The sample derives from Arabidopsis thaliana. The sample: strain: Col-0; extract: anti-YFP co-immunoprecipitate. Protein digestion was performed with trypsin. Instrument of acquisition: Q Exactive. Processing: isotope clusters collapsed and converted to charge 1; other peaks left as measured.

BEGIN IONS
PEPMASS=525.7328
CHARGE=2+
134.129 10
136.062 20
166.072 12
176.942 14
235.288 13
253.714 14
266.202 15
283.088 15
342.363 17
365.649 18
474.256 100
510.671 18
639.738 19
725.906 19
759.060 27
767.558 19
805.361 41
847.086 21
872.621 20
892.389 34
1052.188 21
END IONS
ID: ASSSEDPETK
Estimated probability: 90%
Other possibilities: none
Elemental formula: C41H67N11O21
Theoretical neutral mass: 1049.4513 Da
Error: -0.2 ppm
Bond coverage: 3 of 9
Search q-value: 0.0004
Interpreted peaks: y4+ at 474.256; y7+ at 805.361; y8+ at 892.389